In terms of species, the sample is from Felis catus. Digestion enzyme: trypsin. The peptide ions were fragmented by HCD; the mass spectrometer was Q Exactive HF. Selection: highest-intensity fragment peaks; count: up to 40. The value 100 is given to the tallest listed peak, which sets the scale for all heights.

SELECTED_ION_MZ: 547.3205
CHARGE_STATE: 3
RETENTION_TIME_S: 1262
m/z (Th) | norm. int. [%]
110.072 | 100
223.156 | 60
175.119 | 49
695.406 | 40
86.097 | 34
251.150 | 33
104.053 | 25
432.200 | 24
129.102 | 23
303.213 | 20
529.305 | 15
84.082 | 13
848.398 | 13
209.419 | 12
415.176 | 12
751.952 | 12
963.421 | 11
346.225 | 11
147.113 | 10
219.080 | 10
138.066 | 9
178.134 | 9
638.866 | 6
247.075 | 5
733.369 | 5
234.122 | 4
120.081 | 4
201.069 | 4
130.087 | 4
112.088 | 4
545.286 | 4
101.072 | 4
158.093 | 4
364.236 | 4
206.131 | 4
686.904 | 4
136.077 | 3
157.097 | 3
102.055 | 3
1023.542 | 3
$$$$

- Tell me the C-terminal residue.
  Arginine, written R.

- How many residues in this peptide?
  It has 13 residues.

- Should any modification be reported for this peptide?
  No.

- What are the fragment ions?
  imm(K-NH3) at 84.082, imm(L/I) at 86.097, imm(Q) at 101.072, imm(E) at 102.055, imm(H) at 110.072, imm(R-NH3) at 112.088, y1-NH3 at 158.093, y1 at 175.119, a2 at 223.156, b2 at 251.150, y2 at 303.213, b3-H2O at 346.225, b3 at 364.236, y4 at 529.305, y10(2+) at 638.866, y11-NH3(2+) at 686.904, y11(2+) at 695.406, y12(2+) at 751.952

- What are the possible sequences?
  HILHVQLNRPEKR
Match probability: 99%